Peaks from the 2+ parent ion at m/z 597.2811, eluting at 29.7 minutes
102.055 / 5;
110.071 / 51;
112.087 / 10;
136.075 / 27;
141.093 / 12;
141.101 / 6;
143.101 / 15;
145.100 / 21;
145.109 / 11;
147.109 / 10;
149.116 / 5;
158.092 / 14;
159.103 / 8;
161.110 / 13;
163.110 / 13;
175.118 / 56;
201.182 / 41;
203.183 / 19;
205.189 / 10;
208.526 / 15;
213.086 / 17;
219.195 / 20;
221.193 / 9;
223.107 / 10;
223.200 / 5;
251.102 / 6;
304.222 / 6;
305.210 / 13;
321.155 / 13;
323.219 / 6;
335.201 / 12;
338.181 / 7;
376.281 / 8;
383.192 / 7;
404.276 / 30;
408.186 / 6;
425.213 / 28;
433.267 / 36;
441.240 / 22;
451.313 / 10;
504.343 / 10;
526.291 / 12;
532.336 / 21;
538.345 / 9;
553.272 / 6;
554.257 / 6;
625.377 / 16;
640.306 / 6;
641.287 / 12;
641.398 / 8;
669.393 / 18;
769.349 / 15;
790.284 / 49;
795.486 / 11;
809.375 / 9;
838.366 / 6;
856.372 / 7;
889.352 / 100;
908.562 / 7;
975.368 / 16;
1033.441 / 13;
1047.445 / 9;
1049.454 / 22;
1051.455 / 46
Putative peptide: (+304.21)-VC(+45.99)SESYR
Confidence in the match: confident, 99%
Formula: C42[13C]7H80N13[15N]O16S2; Calculated monoisotopic mass: 1192.5523 Da; Precursor mass error: -3.9 ppm; Backbone bonds with an ion: 6 of 6; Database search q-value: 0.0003; Neutral mass: 1192.548 Da
Peak labels: imm. E (102.06) | imm. R-NH3 (112.09) | imm. Y (136.08) | y1-NH3 (158.09) | y1 (175.12) | whole tag (305.21) | y2-NH3 (321.16) | y2 (338.18) | a1 (376.28) | b1 (404.28) | y3-NH3 (408.19) | y3 (425.21) | b2 (553.27) | y4 (554.26) | b3 (640.31) | y5 (641.29) | b4 (769.35) | y6 (790.28) | b5-H2O (838.37)
Another precursor seems to contribute: (+304.21)-QVHPDIGISSK(+304.21) (3+), giving y1 (451.31) | b2 (532.34) | y2 (538.35) | y3 (625.38) | b3 (669.39) | y5 (795.49) | y6 (908.56)

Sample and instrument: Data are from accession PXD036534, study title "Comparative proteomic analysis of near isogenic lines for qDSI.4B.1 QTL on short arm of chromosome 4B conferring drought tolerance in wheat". Biological source: Triticum aestivum. Sample details: strain: near-isogenic line pair qDSI.4B.1-8; material: flag leaf; time: 7 days after anthesis; fraction: 8. Peptides were produced with trypsin as the protease. Data acquired on Q Exactive HF.